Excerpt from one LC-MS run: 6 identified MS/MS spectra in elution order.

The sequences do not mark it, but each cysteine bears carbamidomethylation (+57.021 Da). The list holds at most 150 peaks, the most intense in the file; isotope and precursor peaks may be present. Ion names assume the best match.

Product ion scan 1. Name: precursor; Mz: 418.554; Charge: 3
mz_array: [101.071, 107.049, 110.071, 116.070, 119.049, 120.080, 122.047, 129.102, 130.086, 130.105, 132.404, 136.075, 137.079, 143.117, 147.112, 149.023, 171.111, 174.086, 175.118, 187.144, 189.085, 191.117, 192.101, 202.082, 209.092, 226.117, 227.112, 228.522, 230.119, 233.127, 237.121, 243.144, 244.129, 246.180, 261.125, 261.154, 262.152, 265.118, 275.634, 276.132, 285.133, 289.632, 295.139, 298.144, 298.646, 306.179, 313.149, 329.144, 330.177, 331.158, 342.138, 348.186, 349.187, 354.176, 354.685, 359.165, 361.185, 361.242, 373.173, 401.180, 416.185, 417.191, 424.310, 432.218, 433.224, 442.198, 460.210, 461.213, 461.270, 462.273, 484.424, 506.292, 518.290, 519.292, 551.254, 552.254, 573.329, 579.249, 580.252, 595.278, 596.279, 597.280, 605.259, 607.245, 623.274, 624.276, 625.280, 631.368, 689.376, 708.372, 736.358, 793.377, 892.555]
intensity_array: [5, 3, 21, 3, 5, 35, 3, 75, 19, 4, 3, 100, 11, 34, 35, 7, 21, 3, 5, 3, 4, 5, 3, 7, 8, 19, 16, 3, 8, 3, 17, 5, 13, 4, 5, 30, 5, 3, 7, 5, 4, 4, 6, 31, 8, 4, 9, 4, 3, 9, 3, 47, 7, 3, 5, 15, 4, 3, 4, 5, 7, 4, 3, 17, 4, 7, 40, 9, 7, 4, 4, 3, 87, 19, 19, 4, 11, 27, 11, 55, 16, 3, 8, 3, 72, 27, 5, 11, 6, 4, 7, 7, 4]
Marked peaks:
- 147.112: y_1 +K
- 261.154: y_2 +N
- 348.186: y_3 +S
- 461.270: y_4 +L
- 518.290: y_5 +G
- 631.368: y_6 +I
- 359.165: b_3 +SRD
- 460.210: b_4 +T
- 623.274: b_5 +Y
- 736.358: b_6 +I
- 793.377: b_7 +G
- 129.102: y_1-18
- 130.086: y_1-17
- 243.144: y_2-18
- 244.129: y_2-17
- 330.177: y_3-18
- 331.158: y_3-17
- 227.112: b_2-17
- 342.138: b_3-17
- 442.198: b_4-18
- 605.259: b_5-18
- 432.218: a_4
- 595.278: a_5
- 143.117: internal IG-28
- 171.111: internal IG
- 174.086: internal SN-28
- 202.082: internal SN
- 237.121: internal TY-28
- 265.118: internal TY
- 136.075: Imm-Y
- 130.105: y_1-18+i
- 137.079: Imm-Y+i
- 349.187: y_3+i
- 433.224: a_4+i
- 461.213: b_4+i
- 462.273: y_4+i
- 519.292: y_5+i
- 596.279: a_5+i
- 597.280: a_5+2i
- 624.276: b_5+i
- 625.280: b_5+2i
Putative IDs:
- SRDTYIGLSNK | high, 99%

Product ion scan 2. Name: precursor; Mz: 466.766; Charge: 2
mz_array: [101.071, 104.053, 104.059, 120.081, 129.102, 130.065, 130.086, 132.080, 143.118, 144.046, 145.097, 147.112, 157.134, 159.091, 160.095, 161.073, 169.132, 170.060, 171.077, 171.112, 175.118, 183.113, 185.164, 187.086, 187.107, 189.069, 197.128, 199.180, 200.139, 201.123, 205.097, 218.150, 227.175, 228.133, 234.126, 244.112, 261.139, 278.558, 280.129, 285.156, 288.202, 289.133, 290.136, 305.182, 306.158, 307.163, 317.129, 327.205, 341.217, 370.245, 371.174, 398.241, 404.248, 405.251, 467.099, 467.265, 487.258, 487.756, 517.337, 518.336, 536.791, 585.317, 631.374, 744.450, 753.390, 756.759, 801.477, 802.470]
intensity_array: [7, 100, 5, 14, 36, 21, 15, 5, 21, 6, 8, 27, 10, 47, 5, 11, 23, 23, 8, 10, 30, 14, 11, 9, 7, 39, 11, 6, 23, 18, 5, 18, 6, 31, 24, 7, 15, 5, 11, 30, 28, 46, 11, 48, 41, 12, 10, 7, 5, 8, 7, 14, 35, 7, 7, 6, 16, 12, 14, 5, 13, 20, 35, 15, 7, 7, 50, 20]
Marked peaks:
- 147.112: y_1 +K
- 218.150: y_2 +A
- 305.182: y_3 +S
- 404.248: y_4 +V
- 517.337: y_5 +I
- 631.374: y_6 +N
- 744.450: y_7 +I
- 801.477: y_8 +G
- 189.069: b_2 +MG
- 129.102: y_1-18
- 130.086: y_1-17
- 200.139: y_2-18
- 201.123: y_2-17
- 161.073: a_2
- 285.156: internal GIN
- 341.217: internal INI
- 398.241: internal GINI
- 104.053: Imm-M
- 405.251: y_4+i
- 518.336: y_5+i
Putative IDs:
- MGINIVSAK | high, 99%

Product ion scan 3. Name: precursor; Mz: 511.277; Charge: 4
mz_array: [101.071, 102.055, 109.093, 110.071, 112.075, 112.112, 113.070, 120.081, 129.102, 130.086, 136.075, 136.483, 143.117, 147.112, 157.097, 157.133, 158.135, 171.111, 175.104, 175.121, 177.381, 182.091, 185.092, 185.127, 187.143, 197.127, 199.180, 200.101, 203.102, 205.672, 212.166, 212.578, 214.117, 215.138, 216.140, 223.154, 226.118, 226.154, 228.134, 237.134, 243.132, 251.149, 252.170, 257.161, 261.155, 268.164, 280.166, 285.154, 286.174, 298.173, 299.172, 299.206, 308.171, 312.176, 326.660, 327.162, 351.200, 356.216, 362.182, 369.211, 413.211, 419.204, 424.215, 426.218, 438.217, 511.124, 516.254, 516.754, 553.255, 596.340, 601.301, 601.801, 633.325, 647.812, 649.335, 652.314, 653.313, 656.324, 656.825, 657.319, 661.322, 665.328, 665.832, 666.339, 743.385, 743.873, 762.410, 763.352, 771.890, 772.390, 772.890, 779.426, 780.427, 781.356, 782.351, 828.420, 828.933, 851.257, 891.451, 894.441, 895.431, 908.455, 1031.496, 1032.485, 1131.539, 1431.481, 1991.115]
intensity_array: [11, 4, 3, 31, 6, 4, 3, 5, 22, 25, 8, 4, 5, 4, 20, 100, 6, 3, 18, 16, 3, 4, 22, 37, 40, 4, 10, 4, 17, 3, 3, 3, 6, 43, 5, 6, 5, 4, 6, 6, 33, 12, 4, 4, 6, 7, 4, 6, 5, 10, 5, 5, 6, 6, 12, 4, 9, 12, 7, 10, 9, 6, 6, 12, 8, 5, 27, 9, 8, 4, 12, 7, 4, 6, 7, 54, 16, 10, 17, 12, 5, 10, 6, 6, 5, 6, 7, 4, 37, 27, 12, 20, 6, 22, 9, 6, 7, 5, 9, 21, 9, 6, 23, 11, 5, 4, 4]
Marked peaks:
- 175.121: y_1 +R
- 312.176: y_2 +H
- 426.218: y_3 +N
- 652.314: y_5 +PE
- 326.660: y_5^2
- 781.356: y_6 +E
- 894.441: y_7 +L
- 1031.496: y_8 +H
- 516.254: y_8^2
- 601.301: y_10^2 +AV
- 665.328: y_11^2 +Q
- 743.385: y_13^2 +GV
- 771.890: y_14^2 +G
- 828.420: y_15^2 +I
- 185.127: b_2 +AL
- 286.174: b_3 +T
- 763.352: y_6-18
- 656.324: y_11-18^2
- 656.825: y_11-17^2
- 268.164: b_3-18
- 369.211: b_4-18
- 596.340: b_7-18
- 157.133: a_2
- 129.102: internal GV-28
- 143.117: internal IG-28
- 157.097: internal GV
- 171.111: internal IG
- 185.092: internal TT-18
- 187.143: internal LT-28
- 197.127: internal LT-18
- 200.101: internal QA
- 203.102: internal TT
- 214.117: internal GGV
- 215.138: internal LT
- 223.154: internal HL-28
- 228.134: internal VQ
- 237.134: internal VH
- 243.132: internal LE
- 251.149: internal HL
- 285.154: internal GVQ
- 299.172: internal VQA
- 308.171: internal AVH
- 101.071: Imm-Q
- 102.055: Imm-E
- 110.071: Imm-H
- 158.135: a_2+i
- 216.140: internal LT+i
- 327.162: y_5^2+i
- 516.754: y_8^2+i
- 601.801: y_10^2+i
- 653.313: y_5+i
- 665.832: y_11^2+i
- 666.339: y_11^2+2i
- 772.390: y_14^2+i
- 772.890: y_14^2+2i
Putative IDs:
- ALTTIGGVQAVHLEPENHR | high, 99%

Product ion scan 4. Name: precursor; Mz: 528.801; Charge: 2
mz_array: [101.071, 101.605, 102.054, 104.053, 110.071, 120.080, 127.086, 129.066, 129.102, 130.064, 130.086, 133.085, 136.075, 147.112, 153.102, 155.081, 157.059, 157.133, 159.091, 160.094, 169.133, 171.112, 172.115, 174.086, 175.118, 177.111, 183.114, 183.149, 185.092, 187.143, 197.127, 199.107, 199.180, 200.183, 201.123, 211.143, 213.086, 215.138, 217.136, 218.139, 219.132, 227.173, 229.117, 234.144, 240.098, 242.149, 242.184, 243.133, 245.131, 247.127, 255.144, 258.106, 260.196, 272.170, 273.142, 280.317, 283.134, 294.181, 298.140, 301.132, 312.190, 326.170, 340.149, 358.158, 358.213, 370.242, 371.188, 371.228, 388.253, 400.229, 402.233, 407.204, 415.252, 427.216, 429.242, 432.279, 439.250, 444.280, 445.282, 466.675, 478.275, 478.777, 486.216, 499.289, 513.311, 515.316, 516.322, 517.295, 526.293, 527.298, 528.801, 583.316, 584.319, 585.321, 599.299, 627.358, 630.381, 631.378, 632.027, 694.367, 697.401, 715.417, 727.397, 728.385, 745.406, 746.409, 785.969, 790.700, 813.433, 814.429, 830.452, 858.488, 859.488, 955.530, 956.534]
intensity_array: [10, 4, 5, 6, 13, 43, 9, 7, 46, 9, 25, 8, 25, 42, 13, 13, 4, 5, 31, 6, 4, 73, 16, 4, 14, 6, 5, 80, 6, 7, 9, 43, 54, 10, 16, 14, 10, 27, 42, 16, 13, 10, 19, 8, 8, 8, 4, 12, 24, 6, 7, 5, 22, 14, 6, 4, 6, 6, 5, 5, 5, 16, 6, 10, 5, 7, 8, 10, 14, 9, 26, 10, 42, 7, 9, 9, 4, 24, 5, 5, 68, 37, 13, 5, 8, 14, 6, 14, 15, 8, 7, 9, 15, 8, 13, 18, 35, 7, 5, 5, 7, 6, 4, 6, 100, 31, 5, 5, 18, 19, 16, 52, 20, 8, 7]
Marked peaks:
- 147.112: y_1 +K
- 260.196: y_2 +L
- 388.253: y_3 +Q
- 517.295: y_4 +E
- 630.381: y_5 +L
- 745.406: y_6 +D
- 858.488: y_7 +I
- 478.275: y_8^2 +P
- 199.107: b_2 +TP
- 312.190: b_3 +I
- 427.216: b_4 +D
- 129.102: y_1-18
- 130.086: y_1-17
- 242.184: y_2-18
- 370.242: y_3-18
- 371.228: y_3-17
- 499.289: y_4-18
- 727.397: y_6-18
- 728.385: y_6-17
- 294.181: b_3-18
- 171.112: a_2
- 528.801: parent^2
- 326.170: internal PID
- 340.149: internal DLE-18
- 358.158: internal DLE
- 371.188: internal LEQ
- 439.250: internal PIDL
- 486.216: internal DLEQ
- 101.071: Imm-Q
- 102.054: Imm-E
- 172.115: a_2+i
- 478.777: y_8^2+i
- 631.378: y_5+i
- 746.409: y_6+i
- 859.488: y_7+i
Putative IDs:
- TPIDLEQLK | high, 99%
Likely interfering peptide: MILIGPPGAGK (2+, m/z 527.31): b_2 245.131, b_3 358.213, y_5 429.242, y_6 526.293, y_7 583.316

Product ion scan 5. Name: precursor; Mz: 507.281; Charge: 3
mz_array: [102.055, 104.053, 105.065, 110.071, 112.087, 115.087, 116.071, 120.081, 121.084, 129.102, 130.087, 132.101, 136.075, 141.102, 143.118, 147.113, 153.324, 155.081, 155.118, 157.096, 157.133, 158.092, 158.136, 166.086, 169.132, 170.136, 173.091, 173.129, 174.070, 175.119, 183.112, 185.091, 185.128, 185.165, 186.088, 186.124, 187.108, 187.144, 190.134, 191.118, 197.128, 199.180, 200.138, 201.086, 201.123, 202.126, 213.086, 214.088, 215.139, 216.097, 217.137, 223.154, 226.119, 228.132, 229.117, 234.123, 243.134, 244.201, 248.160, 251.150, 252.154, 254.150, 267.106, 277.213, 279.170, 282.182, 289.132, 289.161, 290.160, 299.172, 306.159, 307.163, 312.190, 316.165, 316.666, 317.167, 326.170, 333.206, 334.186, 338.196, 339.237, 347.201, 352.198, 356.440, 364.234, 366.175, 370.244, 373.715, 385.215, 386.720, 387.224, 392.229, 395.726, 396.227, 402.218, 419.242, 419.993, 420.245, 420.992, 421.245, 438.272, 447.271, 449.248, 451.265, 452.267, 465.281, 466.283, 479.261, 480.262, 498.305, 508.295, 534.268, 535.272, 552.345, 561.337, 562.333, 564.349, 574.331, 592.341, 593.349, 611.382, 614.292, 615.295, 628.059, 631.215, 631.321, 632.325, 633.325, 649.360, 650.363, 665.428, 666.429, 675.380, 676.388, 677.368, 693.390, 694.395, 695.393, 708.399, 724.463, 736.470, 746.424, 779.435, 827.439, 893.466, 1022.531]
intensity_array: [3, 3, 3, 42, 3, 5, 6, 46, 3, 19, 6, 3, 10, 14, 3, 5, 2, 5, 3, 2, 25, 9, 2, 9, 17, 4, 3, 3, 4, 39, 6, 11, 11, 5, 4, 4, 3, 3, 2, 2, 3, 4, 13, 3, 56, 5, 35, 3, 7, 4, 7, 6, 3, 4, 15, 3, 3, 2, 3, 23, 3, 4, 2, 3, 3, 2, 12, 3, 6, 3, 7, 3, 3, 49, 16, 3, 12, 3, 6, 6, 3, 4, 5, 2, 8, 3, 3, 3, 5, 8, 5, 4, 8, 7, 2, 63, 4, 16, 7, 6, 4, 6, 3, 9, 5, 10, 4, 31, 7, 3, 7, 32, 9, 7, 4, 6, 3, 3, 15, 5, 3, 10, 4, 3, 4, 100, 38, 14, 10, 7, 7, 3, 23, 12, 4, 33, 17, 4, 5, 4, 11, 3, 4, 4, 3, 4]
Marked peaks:
- 175.119: y_1 +R
- 306.159: y_2 +M
- 419.242: y_3 +I
- 534.268: y_4 +D
- 631.321: y_5 +P
- 316.165: y_5^2
- 827.439: y_7 +PV
- 229.117: b_2 +DI
- 479.261: b_4 +LH
- 592.341: b_5 +I
- 693.390: b_6 +T
- 347.201: b_6^2
- 395.726: b_7^2 +P
- 158.092: y_1-17
- 289.132: y_2-17
- 402.218: y_3-17
- 614.292: y_5-17
- 574.331: b_5-18
- 675.380: b_6-18
- 338.196: b_6-18^2
- 386.720: b_7-18^2
- 201.123: a_2
- 451.265: a_4
- 564.349: a_5
- 169.132: internal PV-28
- 185.091: internal PD-28
- 187.144: internal IT-28
- 197.128: internal PV
- 213.086: internal PD
- 215.139: internal IT
- 223.154: internal LH-28
- 251.150: internal LH
- 312.190: internal ITP
- 326.170: internal PDI
- 334.186: internal HIT-18
- 352.198: internal HIT
- 364.234: internal ILH
- 449.248: internal HITP
- 465.281: internal LHIT
- 104.053: Imm-M
- 110.071: Imm-H
- 112.087: Imm-R-17
- 170.136: internal PV-28+i
- 202.126: a_2+i
- 214.088: internal PD+i
- 252.154: internal LH+i
- 307.163: y_2+i
- 316.666: y_5^2+i
- 317.167: y_5^2+2i
- 387.224: b_7-18^2+i
- 396.227: b_7^2+i
- 420.245: y_3+i
- 421.245: y_3+2i
- 452.267: a_4+i
- 466.283: internal LHIT+i
- 480.262: b_4+i
- 535.272: y_4+i
- 593.349: b_5+i
- 615.295: y_5-17+i
- 632.325: y_5+i
- 633.325: y_5+2i
- 676.388: b_6-18+i
- 694.395: b_6+i
- 695.393: b_6+2i
Putative IDs:
- DILHITPVPDIMR | high, 99%

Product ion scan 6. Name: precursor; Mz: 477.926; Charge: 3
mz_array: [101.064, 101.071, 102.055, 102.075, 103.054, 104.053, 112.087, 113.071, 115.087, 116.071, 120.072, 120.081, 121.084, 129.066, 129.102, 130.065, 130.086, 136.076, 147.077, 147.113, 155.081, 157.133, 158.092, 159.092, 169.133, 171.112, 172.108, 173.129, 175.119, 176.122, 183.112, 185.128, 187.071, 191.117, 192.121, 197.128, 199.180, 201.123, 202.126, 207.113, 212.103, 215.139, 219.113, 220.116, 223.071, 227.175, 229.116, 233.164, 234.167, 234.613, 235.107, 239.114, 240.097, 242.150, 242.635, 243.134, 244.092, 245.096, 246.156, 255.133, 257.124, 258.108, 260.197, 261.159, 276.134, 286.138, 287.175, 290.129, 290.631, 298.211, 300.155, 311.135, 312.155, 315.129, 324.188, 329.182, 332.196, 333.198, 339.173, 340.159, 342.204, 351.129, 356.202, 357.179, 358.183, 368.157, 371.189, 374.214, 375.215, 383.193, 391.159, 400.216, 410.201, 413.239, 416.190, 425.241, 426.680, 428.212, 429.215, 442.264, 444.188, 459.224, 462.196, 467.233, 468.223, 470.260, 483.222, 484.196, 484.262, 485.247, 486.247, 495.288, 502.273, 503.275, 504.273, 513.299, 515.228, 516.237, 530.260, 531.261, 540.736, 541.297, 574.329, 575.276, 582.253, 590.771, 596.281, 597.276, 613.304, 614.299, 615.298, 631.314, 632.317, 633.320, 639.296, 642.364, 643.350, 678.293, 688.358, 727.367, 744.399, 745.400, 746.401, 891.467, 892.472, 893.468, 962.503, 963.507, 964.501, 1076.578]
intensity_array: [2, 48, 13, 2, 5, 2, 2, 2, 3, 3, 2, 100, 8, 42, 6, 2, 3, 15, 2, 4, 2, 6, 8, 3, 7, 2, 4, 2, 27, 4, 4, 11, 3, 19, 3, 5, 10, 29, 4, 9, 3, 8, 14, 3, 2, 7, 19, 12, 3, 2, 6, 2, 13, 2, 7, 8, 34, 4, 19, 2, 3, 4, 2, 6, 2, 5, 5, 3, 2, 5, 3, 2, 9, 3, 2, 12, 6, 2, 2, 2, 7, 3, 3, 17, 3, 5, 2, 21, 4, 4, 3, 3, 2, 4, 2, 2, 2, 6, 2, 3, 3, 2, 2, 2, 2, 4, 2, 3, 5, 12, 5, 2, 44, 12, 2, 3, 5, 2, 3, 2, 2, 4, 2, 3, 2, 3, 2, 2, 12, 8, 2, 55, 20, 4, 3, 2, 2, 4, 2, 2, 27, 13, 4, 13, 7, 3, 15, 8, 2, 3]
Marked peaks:
- 175.119: y_1 +R
- 246.156: y_2 +A
- 374.214: y_3 +Q
- 502.273: y_4 +Q
- 631.314: y_5 +E
- 744.399: y_6 +L
- 891.467: y_7 +F
- 962.503: y_8 +A
- 129.066: b_2 +GA
- 244.092: b_3 +D
- 357.179: b_4 +L
- 470.260: b_5 +I
- 541.297: b_6 +A
- 688.358: b_7 +F
- 158.092: y_1-17
- 356.202: y_3-18
- 484.262: y_4-18
- 485.247: y_4-17
- 613.304: y_5-18
- 727.367: y_6-17
- 643.350: y_11-18^2
- 101.071: a_2
- 329.182: a_4
- 442.264: a_5
- 513.299: a_6
- 157.133: internal IA-28
- 185.128: internal IA
- 187.071: internal AD
- 191.117: internal AF-28
- 199.180: internal LI-28
- 201.123: internal DL-28
- 215.139: internal LE-28
- 219.113: internal AF
- 227.175: internal LI
- 229.116: internal DL
- 233.164: internal FL-28
- 240.097: internal EQ-18
- 243.134: internal LE
- 257.124: internal QQ
- 258.108: internal EQ
- 261.159: internal FL
- 298.211: internal LIA
- 300.155: internal ADL
- 332.196: internal IAF
- 342.204: internal DLI
- 371.189: internal LEQ
- 413.239: internal ADLI
- 102.055: Imm-E
- 112.087: Imm-R-17
- 120.081: Imm-F
- 102.075: a_2+i
- 121.084: Imm-F+i
- 176.122: y_1+i
- 192.121: internal AF-28+i
- 202.126: internal DL-28+i
- 220.116: internal AF+i
- 234.167: internal FL-28+i
- 245.096: b_3+i
- 333.198: internal IAF+i
- 358.183: b_4+i
- 375.215: y_3+i
- 486.247: y_4-17+i
- 503.275: y_4+i
- 632.317: y_5+i
- 633.320: y_5+2i
- 745.400: y_6+i
- 746.401: y_6+2i
- 892.472: y_7+i
- 893.468: y_7+2i
- 963.507: y_8+i
Putative IDs:
- GADLIAFLEQQAR | high, 99%

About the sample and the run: Proteolytic enzyme: trypsin. The mass spectrometer used was Q Exactive, with HCD as the fragmentation method.